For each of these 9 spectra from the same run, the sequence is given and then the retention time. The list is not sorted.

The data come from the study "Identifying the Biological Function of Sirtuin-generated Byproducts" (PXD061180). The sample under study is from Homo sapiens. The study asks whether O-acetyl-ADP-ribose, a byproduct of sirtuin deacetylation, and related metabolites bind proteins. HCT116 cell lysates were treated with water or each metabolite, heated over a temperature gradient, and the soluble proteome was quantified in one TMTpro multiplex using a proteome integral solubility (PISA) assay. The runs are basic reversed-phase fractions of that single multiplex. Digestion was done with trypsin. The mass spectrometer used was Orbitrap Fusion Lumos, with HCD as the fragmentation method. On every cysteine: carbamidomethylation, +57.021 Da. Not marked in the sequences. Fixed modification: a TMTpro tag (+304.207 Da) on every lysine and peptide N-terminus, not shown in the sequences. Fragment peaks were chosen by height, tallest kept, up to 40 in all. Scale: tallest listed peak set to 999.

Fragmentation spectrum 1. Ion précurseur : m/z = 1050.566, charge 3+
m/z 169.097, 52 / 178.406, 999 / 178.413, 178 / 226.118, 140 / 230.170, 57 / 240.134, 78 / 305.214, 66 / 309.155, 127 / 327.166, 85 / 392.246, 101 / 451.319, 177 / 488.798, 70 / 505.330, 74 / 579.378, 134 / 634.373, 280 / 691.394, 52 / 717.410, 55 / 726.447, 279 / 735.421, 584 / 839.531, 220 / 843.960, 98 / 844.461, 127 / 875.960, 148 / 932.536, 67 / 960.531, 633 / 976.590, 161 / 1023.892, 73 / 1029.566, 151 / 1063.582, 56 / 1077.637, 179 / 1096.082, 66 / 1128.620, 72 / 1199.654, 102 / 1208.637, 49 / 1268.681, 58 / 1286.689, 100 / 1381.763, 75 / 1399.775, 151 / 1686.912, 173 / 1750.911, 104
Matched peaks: 960.531 -> b6; 735.421 -> b4; 634.373 -> b3; 726.447 -> y3; 839.531 -> y4; 1077.637 -> y6; 451.319 -> y1; 1686.912 -> y12-CH4SO; 976.590 -> y5; 1399.775 -> b11; 875.960 -> y12^2+; 226.118 -> internal PQ; 579.378 -> y2; 844.461 -> y12-CH4SO^2+ isotope; 309.155 -> internal TPQ-H2O; 1750.911 -> y12; 1199.654 -> b9; 392.246 -> b1; 1286.689 -> b10; 843.960 -> y12-CH4SO^2+; 327.166 -> internal TPQ; 240.134 -> internal PAA; 1381.763 -> b11-H2O; 505.330 -> b2; 1128.620 -> b8; 488.798 -> y5^2+; 932.536 -> a6; 305.214 -> whole tag; 1268.681 -> b10-H2O; 717.410 -> b4-H2O; 169.097 -> internal PA
Proposed sequence: SLETPQPAASLPDNTM[+15.9949]VTHLFQK (99%)
Retention time: 72.7 min

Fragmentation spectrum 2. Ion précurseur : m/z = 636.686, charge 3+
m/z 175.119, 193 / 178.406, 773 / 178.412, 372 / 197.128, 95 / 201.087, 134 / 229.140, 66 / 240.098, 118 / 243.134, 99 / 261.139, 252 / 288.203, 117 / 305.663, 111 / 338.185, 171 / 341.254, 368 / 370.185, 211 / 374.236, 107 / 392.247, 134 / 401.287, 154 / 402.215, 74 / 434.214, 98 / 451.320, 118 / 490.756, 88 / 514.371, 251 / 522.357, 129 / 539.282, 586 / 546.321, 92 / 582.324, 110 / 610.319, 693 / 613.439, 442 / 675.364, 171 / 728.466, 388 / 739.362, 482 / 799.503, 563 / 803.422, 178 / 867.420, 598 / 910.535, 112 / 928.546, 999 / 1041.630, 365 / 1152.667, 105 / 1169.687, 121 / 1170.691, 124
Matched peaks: 928.546 -> y8; 610.319 -> b3; 867.420 -> b5; 539.282 -> b2; 799.503 -> y7; 739.362 -> b4; 613.439 -> y5; 728.466 -> y6; 1041.630 -> y9; 514.371 -> y4; 175.119 -> y1; 803.422 -> b5-CH4SO; 675.364 -> b4-CH4SO; 401.287 -> y3; 392.247 -> b1; 201.087 -> internal AE; 1170.691 -> y10 isotope; 1169.687 -> y10; 288.203 -> y2; 910.535 -> y8-H2O; 582.324 -> a3; 1152.667 -> y10-NH3; 243.134 -> internal IE; 546.321 -> b3-CH4SO
Proposed sequence: SM[+15.9949]AEQIEADVILLR (99%)
Retention time: 71.9 min

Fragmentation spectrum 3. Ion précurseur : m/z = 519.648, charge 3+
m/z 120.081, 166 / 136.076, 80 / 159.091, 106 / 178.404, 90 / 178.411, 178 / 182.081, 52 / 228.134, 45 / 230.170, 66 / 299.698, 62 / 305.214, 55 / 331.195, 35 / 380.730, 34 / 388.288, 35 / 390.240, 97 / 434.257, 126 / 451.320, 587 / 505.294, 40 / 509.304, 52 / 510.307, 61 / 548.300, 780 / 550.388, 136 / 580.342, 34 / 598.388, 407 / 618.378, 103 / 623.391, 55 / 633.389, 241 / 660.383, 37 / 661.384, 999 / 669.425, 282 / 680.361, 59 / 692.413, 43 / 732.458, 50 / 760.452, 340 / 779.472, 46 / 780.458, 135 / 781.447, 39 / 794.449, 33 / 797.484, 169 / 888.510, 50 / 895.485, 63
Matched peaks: 661.384 -> b3; 548.300 -> b2; 451.320 -> y1; 598.388 -> y2; 760.452 -> b4; 669.425 -> y3; 633.389 -> a3; 797.484 -> y4; 120.081 -> immonium F; 780.458 -> y4-NH3; 434.257 -> b1; 299.698 -> y2^2+; 305.214 -> whole tag; 888.510 -> b5; 732.458 -> a4; 779.472 -> y4-H2O; 228.134 -> internal NL
Proposed sequence: ENLVQAFK (99%)
Retention time: 50.9 min

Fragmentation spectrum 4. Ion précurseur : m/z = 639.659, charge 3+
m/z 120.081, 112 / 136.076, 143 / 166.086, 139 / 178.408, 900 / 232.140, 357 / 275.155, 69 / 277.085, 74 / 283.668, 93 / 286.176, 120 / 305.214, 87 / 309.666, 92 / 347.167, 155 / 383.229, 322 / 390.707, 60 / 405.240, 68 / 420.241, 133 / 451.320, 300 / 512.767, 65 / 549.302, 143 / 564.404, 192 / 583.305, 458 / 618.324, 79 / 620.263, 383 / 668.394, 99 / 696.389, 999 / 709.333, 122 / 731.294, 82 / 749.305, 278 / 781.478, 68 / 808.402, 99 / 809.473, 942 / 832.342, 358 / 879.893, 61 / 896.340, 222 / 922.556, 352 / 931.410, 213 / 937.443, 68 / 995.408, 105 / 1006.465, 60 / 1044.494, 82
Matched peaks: 696.389 -> b3; 809.473 -> b4; 583.305 -> b2; 620.263 -> y6; 832.342 -> y8-CH4SO; 232.140 -> y2; 922.556 -> b5; 749.305 -> y7; 896.340 -> y8; 931.410 -> y9-CH4SO; 347.167 -> y3; 136.076 -> immonium Y; 420.241 -> b1; 995.408 -> y9; 668.394 -> a3; 305.214 -> whole tag; 731.294 -> y7-H2O; 1044.494 -> y10-CH4SO; 618.324 -> precursor-CH4SO^3+; 277.085 -> internal M[+15.9949]E; 781.478 -> a4
Proposed sequence: DYLLLVM[+15.9949]EGTDDGR (99%)
Retention time: 65.5 min

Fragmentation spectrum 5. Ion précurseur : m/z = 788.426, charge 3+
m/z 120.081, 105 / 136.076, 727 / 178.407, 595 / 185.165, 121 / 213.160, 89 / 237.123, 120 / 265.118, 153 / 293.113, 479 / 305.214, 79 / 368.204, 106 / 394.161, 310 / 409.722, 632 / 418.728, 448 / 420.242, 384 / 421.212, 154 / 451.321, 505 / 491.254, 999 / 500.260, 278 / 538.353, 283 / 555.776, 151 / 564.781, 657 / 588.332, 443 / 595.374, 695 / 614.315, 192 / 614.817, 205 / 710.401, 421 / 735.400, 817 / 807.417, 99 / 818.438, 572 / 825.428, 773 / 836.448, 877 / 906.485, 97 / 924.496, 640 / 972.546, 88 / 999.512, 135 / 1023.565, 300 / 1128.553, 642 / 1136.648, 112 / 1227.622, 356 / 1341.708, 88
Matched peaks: 836.448 -> b5; 735.400 -> b4; 825.428 -> y5; 136.076 -> immonium Y; 595.374 -> y3; 1128.553 -> b7; 924.496 -> y6; 818.438 -> b5-H2O; 451.321 -> y1; 293.113 -> internal YE; 588.332 -> b3; 710.401 -> y4; 420.242 -> b1; 1227.622 -> b8; 394.161 -> internal TYE; 1023.565 -> y7; 538.353 -> y2; 265.118 -> internal TY; 999.512 -> b6; 185.165 -> internal VI-CO; 237.123 -> internal TY-CO; 1136.648 -> y8; 120.081 -> immonium F; 807.417 -> y5-H2O; 906.485 -> y6-H2O; 213.160 -> internal VI; 305.214 -> whole tag
Proposed sequence: DPAFTYEVIVVDDGSK (99%)
Retention time: 76.4 min

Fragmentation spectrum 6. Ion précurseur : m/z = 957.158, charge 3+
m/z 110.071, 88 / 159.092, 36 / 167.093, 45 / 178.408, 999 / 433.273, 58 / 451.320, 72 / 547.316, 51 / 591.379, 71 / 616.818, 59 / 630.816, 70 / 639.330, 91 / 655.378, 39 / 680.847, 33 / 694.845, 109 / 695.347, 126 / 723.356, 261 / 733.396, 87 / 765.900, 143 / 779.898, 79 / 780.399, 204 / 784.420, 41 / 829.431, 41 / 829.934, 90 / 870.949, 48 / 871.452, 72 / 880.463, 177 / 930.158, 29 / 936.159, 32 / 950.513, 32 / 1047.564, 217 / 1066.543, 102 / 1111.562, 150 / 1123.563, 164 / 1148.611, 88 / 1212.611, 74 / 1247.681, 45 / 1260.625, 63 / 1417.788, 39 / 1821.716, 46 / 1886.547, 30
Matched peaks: 723.356 -> b9^2+; 1047.564 -> y7-CH4SO; 880.463 -> b4; 1123.563 -> b6; 1111.562 -> y7; 695.347 -> b8^2+ isotope; 694.845 -> b8^2+; 1066.543 -> b5; 1148.611 -> y8-CH4SO; 110.071 -> immonium H; 733.396 -> b3; 779.898 -> b10^2+; 1212.611 -> y8; 451.320 -> y1; 871.452 -> b12-H2O^2+ isotope; 591.379 -> y3-CH4SO; 630.816 -> b7^2+; 1260.625 -> b7; 433.273 -> b1; 547.316 -> b2; 870.949 -> b12-H2O^2+; 1247.681 -> y9-CH4SO; 784.420 -> y4; 829.431 -> b11^2+; 1417.788 -> y11-CH4SO; 655.378 -> y3; 159.092 -> immonium W; 950.513 -> y6-CH4SO
Proposed sequence: QNWFWGHQGLVTPTEEGM[+15.9949]K (99%)
Retention time: 61.0 min

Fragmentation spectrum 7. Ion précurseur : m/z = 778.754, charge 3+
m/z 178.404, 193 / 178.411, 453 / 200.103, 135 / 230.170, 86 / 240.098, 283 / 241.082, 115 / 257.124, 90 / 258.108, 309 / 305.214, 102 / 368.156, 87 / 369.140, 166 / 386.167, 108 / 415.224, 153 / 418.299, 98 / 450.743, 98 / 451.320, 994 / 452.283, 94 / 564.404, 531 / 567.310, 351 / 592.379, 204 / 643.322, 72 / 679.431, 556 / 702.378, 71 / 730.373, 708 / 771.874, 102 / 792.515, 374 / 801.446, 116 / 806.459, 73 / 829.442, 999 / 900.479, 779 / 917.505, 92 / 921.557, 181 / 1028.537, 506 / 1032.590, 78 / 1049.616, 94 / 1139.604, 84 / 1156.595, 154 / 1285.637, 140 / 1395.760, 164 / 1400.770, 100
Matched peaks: 829.442 -> b4; 451.320 -> y1; 900.479 -> b5; 730.373 -> b3; 679.431 -> y3; 564.404 -> y2; 1028.537 -> b6; 792.515 -> y4; 567.310 -> b2; 258.108 -> internal QE; 240.098 -> internal QE-H2O; 921.557 -> y5; 1156.595 -> b7; 1285.637 -> b8; 200.103 -> internal AQ; 801.446 -> a4; 386.167 -> internal QQE; 305.214 -> whole tag; 452.283 -> b1; 1049.616 -> y6; 257.124 -> internal QQ; 368.156 -> internal QQE-H2O; 1032.590 -> y6-NH3; 702.378 -> a3
Proposed sequence: FDYVAQQEQELDIK (99%)
Retention time: 66.9 min

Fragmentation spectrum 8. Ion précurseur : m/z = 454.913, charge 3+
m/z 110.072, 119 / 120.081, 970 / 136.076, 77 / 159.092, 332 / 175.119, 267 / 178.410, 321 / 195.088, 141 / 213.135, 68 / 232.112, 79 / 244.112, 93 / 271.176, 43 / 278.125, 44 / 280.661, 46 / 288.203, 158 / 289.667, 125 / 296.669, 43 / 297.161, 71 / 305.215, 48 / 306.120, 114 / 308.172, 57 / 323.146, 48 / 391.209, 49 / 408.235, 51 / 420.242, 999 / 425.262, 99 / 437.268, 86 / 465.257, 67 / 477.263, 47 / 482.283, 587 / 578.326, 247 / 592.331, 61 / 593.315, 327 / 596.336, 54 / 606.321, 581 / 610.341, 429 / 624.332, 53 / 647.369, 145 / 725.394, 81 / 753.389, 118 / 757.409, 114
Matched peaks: 420.242 -> b1; 120.081 -> immonium F; 482.283 -> y4; 606.321 -> b2; 610.341 -> y5; 159.092 -> immonium W; 593.315 -> y5-NH3; 175.119 -> y1; 578.326 -> a2; 288.203 -> y2; 195.088 -> internal GH; 110.072 -> immonium H; 753.389 -> b3; 757.409 -> y6; 425.262 -> y3; 725.394 -> a3; 297.161 -> y5-NH3^2+; 213.135 -> y3^2+; 465.257 -> y4-NH3; 308.172 -> internal GHL; 408.235 -> y3-NH3; 305.215 -> whole tag; 323.146 -> internal QGH; 271.176 -> y2-NH3
Proposed sequence: DWFQGHLR (99%)
Retention time: 27.8 min

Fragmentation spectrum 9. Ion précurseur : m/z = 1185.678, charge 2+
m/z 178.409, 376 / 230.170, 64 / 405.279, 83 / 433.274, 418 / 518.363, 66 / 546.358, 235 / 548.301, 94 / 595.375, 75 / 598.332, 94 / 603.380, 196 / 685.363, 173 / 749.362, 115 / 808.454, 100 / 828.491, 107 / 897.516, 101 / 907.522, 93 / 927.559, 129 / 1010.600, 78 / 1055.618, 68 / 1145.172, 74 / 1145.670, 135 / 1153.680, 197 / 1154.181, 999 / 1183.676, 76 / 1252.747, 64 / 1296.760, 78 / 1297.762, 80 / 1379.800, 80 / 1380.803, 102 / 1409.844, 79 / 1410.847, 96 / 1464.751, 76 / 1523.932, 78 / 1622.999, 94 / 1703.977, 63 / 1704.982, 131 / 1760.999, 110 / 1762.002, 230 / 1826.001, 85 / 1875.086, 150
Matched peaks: 433.274 -> b1; 546.358 -> b2; 1762.002 -> y17-CH4SO isotope; 1153.680 -> precursor-CH4SO^2+; 603.380 -> b3; 685.363 -> y7-CH4SO; 927.559 -> b6; 749.362 -> y7; 1760.999 -> y17-CH4SO; 828.491 -> b5; 1380.803 -> y13-CH4SO isotope; 897.516 -> y9-CH4SO; 1410.847 -> b10 isotope; 598.332 -> y6-CH4SO; 405.279 -> a1; 1297.762 -> b9 isotope; 1379.800 -> y13-CH4SO; 1409.844 -> b10; 1296.760 -> b9; 1010.600 -> y10-CH4SO; 1183.676 -> b8; 1055.618 -> b7; 518.363 -> a2; 1703.977 -> y16-CH4SO
Proposed sequence: QLGPQVQQIILVSPM[+15.9949]GVSR (99%)
Retention time: 75.9 min